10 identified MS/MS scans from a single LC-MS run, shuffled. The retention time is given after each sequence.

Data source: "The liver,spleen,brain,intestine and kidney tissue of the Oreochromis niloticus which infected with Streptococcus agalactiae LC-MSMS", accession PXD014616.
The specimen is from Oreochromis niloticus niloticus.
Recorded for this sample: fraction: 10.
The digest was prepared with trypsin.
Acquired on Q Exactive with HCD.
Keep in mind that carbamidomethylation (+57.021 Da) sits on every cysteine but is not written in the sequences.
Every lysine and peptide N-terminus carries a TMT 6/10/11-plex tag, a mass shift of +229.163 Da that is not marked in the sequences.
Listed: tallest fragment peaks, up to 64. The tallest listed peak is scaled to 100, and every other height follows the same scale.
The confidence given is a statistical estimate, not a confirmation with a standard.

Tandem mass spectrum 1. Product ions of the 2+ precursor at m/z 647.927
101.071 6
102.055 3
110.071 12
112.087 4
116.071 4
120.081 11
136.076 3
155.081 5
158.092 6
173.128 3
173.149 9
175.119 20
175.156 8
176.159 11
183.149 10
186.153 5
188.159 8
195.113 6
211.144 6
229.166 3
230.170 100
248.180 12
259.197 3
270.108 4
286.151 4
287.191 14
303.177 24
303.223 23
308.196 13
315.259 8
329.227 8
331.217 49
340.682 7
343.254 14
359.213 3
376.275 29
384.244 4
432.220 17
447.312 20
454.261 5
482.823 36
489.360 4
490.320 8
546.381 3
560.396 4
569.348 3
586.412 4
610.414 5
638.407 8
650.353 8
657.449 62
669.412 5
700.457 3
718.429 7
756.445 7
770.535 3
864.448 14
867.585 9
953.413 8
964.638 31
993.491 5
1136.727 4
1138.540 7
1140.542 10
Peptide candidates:
* TPPIPLAK [secure, 99%]
Explained peaks: 376.275 is y1; 447.312 is y2; 560.396 is y3; 657.449 is y4; 329.227 is y4++; 770.535 is y5; 867.585 is y6; 964.638 is y7; 482.823 is y7++; 331.217 is b1; 638.407 is b4; 303.223 is a1; 610.414 is a4; 308.196 is internal PPI; 230.170 is whole tag
Another precursor seems to contribute: LFCVDEQR, charge 2, m/z 648.33; its peaks: 175.119 is y1; 303.177 is y2; 432.220 is y3; 490.320 is b2; 650.353 is b3; 864.448 is b5; 953.413 is y7; 993.491 is b6
Recorded at 52.0 min

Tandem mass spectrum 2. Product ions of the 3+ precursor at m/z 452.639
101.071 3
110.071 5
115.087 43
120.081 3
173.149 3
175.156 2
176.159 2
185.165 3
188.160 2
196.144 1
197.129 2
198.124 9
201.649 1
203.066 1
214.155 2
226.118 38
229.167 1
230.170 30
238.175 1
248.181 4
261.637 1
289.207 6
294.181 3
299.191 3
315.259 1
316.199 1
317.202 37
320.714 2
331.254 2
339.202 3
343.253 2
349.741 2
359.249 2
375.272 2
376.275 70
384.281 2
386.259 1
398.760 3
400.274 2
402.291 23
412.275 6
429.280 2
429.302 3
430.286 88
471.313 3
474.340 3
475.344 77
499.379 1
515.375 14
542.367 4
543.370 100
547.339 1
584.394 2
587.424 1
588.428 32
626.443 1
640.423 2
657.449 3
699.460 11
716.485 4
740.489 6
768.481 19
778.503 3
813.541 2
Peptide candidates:
* SIIPQIVK [secure, 99%]
Explained peaks: 376.275 is y1; 475.344 is y2; 238.175 is y2++; 588.428 is y3; 716.485 is y4; 813.541 is y5; 317.202 is b1; 430.286 is b2; 543.370 is b3; 640.423 is b4; 768.481 is b5; 359.249 is y1-NH3; 699.460 is y4-NH3; 398.760 is y5-NH3++; 412.275 is b2-H2O; 289.207 is a1; 402.291 is a2; 515.375 is a3; 740.489 is a5; 198.124 is internal PQ-CO; 226.118 is internal PQ; 339.202 is internal IPQ; 101.071 is Imm-Q; 230.170 is whole tag
Recorded at 63.3 min

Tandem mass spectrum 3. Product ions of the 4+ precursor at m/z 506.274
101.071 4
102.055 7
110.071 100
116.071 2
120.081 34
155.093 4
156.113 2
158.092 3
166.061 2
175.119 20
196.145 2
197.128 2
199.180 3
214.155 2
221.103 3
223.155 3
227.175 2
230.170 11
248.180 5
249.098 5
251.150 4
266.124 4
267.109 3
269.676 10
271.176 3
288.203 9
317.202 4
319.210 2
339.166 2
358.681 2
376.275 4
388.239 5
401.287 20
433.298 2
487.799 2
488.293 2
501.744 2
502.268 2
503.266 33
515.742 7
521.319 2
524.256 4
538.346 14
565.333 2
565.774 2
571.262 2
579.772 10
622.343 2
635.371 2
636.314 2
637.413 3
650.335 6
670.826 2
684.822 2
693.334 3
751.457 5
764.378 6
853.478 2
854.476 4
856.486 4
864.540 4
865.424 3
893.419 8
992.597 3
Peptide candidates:
* SADFNEHQLNVHLLR [secure, 99%]
Explained peaks: 175.119 is y1; 288.203 is y2; 401.287 is y3; 538.346 is y4; 269.676 is y4++; 637.413 is y5; 319.210 is y5++; 751.457 is y6; 864.540 is y7; 992.597 is y8; 565.333 is y9++; 317.202 is b1; 388.239 is b2; 503.266 is b3; 650.335 is b4; 764.378 is b5; 893.419 is b6; 515.742 is b7++; 579.772 is b8++; 636.314 is b9++; 693.334 is b10++; 158.092 is y1-NH3; 271.176 is y2-NH3; 521.319 is y4-NH3; 488.293 is y8-NH3++; 571.262 is b8-NH3++; 684.822 is b10-NH3++; 622.343 is a4; 865.424 is a6; 199.180 is internal LL-CO; 223.155 is internal HL-CO; 227.175 is internal LL; 249.098 is internal EH-H2O; 251.150 is internal HL; 266.124 is internal HQ; 267.109 is internal EH; 101.071 is Imm-Q; 102.055 is Imm-E; 110.071 is Imm-H; 120.081 is Imm-F; 230.170 is whole tag
Recorded at 49.8 min

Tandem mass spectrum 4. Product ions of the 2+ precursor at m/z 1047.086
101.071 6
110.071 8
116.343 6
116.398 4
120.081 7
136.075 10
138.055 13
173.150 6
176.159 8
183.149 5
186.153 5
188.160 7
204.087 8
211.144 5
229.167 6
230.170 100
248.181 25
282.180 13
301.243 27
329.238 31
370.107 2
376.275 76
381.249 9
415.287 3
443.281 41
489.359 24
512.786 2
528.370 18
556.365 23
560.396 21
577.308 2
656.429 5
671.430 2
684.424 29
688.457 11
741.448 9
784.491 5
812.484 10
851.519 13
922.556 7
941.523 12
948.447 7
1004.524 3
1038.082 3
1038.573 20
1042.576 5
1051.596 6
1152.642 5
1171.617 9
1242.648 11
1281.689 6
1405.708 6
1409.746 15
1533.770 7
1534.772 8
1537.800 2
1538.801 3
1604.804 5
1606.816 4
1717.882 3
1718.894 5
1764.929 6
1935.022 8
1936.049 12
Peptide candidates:
* VNLQGAETEAYQAIK [secure, 99%]
Explained peaks: 376.275 is y1; 489.359 is y2; 560.396 is y3; 688.457 is y4; 851.519 is y5; 922.556 is y6; 1051.596 is y7; 1152.642 is y8; 1281.689 is y9; 1409.746 is y11; 1537.800 is y12; 1764.929 is y14; 329.238 is b1; 443.281 is b2; 556.365 is b3; 684.424 is b4; 741.448 is b5; 812.484 is b6; 941.523 is b7; 1042.576 is b8; 1171.617 is b9; 1242.648 is b10; 1405.708 is b11; 1533.770 is b12; 1604.804 is b13; 1717.882 is b14; 671.430 is y4-NH3; 301.243 is a1; 415.287 is a2; 528.370 is a3; 656.429 is a4; 784.491 is a6; 1038.082 is p-H2O++; 1038.573 is p-NH3++; 101.071 is Imm-Q; 136.075 is Imm-Y; 230.170 is whole tag; 1534.772 is b12 M+1; 1538.801 is y12 M+1; 1718.894 is b14 M+1
Recorded at 72.4 min

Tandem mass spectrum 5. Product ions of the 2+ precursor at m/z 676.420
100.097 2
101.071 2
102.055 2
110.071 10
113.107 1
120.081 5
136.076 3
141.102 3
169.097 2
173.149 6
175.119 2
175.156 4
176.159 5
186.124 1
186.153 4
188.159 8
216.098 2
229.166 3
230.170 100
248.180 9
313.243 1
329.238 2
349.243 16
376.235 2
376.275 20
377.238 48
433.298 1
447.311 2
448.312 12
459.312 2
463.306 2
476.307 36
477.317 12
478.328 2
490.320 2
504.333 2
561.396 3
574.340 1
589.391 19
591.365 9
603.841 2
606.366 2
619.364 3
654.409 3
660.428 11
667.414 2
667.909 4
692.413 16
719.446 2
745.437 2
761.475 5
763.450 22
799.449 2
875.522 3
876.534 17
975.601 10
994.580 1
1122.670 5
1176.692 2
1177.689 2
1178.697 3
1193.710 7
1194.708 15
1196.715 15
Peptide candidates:
* FVIATNTK [secure, 99%]
Explained peaks: 376.275 is y1; 591.365 is y3; 692.413 is y4; 763.450 is y5; 876.534 is y6; 975.601 is y7; 377.238 is b1; 476.307 is b2; 589.391 is b3; 660.428 is b4; 761.475 is b5; 875.522 is b6; 459.312 is y2-H2O; 574.340 is y3-NH3; 745.437 is y5-H2O; 349.243 is a1; 448.312 is a2; 561.396 is a3; 667.414 is p-H2O++; 667.909 is p-NH3++; 216.098 is internal TN; 120.081 is Imm-F; 230.170 is whole tag
Recorded at 51.3 min

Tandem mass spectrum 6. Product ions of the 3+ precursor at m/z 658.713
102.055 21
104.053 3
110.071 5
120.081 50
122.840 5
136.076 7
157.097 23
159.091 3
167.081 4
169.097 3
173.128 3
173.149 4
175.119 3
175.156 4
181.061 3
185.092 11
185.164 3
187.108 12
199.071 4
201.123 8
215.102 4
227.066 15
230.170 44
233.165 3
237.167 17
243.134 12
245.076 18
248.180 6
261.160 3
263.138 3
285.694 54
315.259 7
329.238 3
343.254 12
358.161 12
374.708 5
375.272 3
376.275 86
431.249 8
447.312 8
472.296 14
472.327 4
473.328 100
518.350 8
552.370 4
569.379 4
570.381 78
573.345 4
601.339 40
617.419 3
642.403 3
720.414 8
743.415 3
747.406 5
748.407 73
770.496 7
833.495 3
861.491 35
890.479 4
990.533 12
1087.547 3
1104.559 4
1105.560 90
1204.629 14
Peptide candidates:
* IEEFLEDVLSPPK [secure, 99%]
Explained peaks: 376.275 is y1; 473.328 is y2; 237.167 is y2++; 570.381 is y3; 285.694 is y3++; 770.496 is y5; 343.254 is b1; 472.296 is b2; 601.339 is b3; 748.407 is b4; 861.491 is b5; 990.533 is b6; 1105.560 is b7; 1204.629 is b8; 552.370 is y3-H2O; 1087.547 is b7-H2O; 315.259 is a1; 573.345 is a3; 720.414 is a4; 833.495 is a5; 157.097 is internal SP-CO; 167.081 is internal SP-H2O; 173.128 is internal LS-CO; 185.092 is internal SP; 187.108 is internal DV-CO; 201.123 is internal LS; 215.102 is internal DV; 227.066 is internal ED-H2O; 233.165 is internal FL-CO; 243.134 is internal LE; 245.076 is internal ED; 261.160 is internal FL; 358.161 is internal LED; 102.055 is Imm-E; 120.081 is Imm-F; 230.170 is whole tag
Recorded at 93.5 min

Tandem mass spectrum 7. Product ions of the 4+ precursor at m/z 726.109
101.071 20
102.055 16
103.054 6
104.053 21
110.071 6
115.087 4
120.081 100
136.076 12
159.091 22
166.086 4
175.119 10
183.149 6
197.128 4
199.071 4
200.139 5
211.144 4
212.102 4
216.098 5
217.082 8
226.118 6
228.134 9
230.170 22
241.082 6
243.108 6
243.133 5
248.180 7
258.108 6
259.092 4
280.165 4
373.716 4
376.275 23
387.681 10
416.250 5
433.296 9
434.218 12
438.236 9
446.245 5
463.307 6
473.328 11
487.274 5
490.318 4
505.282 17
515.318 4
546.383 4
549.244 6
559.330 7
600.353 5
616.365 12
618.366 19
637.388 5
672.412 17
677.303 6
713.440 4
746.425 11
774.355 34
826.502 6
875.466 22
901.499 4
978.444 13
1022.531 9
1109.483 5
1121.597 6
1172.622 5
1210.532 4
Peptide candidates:
* SSTLQEFVQNLSQTMGFPQDQMR [secure, 99%]
Explained peaks: 175.119 is y1; 434.218 is y3; 549.244 is y4; 677.303 is y5; 774.355 is y6; 387.681 is y6++; 978.444 is y8; 1109.483 is y9; 1210.532 is y10; 505.282 is b3; 618.366 is b4; 746.425 is b5; 875.466 is b6; 1022.531 is b7; 1121.597 is b8; 487.274 is b3-H2O; 600.353 is b4-H2O; 200.139 is internal VQ-CO; 216.098 is internal SQ; 226.118 is internal PQ; 228.134 is internal VQ; 243.108 is internal QN; 258.108 is internal QE; 101.071 is Imm-Q; 102.055 is Imm-E; 104.053 is Imm-M; 120.081 is Imm-F; 230.170 is whole tag
Recorded at 93.6 min

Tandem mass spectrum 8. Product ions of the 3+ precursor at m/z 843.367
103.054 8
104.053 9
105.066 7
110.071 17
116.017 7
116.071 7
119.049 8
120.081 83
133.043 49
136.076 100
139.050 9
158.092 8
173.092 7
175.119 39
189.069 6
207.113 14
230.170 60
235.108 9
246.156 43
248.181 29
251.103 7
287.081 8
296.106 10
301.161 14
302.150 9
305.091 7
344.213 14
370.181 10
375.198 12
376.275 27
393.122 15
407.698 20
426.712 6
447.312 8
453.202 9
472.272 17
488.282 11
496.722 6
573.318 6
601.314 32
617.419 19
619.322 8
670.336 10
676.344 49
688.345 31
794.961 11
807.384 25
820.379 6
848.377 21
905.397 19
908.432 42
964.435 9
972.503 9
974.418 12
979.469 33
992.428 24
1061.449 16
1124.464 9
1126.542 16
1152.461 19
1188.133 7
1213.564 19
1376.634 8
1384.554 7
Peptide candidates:
* NQESCGSCYSFATMGMLEAR [secure, 99%]
Explained peaks: 175.119 is y1; 246.156 is y2; 375.198 is y3; 488.282 is y4; 619.322 is y5; 676.344 is y6; 807.384 is y7; 908.432 is y8; 979.469 is y9; 1126.542 is y10; 1213.564 is y11; 1376.634 is y12; 344.213 is b1; 472.272 is b2; 601.314 is b3; 688.345 is b4; 848.377 is b5; 905.397 is b6; 992.428 is b7; 1152.461 is b8; 158.092 is y1-NH3; 301.161 is y5-H2O++; 670.336 is b4-H2O; 974.418 is b7-H2O; 1384.554 is b10-H2O; 573.318 is a3; 820.379 is a5; 964.435 is a7; 1124.464 is a8; 173.092 is internal AT; 189.069 is internal MG; 207.113 is internal SF-CO; 235.108 is internal SF; 251.103 is internal YS; 287.081 is internal SCG-H2O; 302.150 is internal GML; 305.091 is internal SCG; 104.053 is Imm-M; 120.081 is Imm-F; 133.043 is Imm-C(cam); 136.076 is Imm-Y; 230.170 is whole tag
Recorded at 71.6 min

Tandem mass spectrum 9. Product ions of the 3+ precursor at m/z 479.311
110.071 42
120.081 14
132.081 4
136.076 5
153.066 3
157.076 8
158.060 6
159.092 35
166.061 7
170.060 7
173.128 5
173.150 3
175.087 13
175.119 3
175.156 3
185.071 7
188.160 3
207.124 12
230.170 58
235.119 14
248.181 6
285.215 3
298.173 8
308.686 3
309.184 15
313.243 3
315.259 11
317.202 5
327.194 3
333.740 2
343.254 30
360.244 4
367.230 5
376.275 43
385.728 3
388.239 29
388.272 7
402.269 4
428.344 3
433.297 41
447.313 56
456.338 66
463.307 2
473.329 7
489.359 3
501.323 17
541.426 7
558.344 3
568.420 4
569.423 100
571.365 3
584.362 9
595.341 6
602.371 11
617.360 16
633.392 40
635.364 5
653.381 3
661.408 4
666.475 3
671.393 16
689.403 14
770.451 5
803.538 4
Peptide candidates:
* ILLPHWAK [secure, 99%]
Explained peaks: 376.275 is y1; 447.313 is y2; 633.392 is y3; 317.202 is y3++; 770.451 is y4; 385.728 is y4++; 343.254 is b1; 456.338 is b2; 569.423 is b3; 666.475 is b4; 803.538 is b5; 402.269 is b5++; 308.686 is y3-NH3++; 315.259 is a1; 428.344 is a2; 541.426 is a3; 207.124 is internal PH-CO; 235.119 is internal PH; 110.071 is Imm-H; 159.092 is Imm-W; 230.170 is whole tag
Recorded at 61.9 min

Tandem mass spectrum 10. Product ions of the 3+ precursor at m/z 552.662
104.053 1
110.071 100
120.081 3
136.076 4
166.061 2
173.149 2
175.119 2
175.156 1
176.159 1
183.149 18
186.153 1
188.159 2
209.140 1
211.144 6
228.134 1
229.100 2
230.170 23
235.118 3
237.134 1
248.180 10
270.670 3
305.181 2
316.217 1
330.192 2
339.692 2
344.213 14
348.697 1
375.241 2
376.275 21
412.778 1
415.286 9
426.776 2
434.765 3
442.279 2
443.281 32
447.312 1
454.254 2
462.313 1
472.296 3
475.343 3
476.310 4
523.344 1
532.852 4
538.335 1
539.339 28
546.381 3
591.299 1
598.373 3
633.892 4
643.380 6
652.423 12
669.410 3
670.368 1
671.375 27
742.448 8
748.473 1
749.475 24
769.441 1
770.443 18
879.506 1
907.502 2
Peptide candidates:
* NVPMVHPLYK [secure, 99%]
Explained peaks: 376.275 is y1; 539.339 is y2; 652.423 is y3; 749.475 is y4; 375.241 is y4++; 344.213 is b1; 443.281 is b2; 671.375 is b4; 770.443 is b5; 907.502 is b6; 454.254 is b6++; 316.217 is a1; 415.286 is a2; 643.380 is a4; 742.448 is a5; 879.506 is a6; 183.149 is internal PL-CO; 209.140 is internal VH-CO; 211.144 is internal PL; 229.100 is internal PM; 235.118 is internal HP; 237.134 is internal VH; 104.053 is Imm-M; 110.071 is Imm-H; 136.076 is Imm-Y; 230.170 is whole tag
Recorded at 50.0 min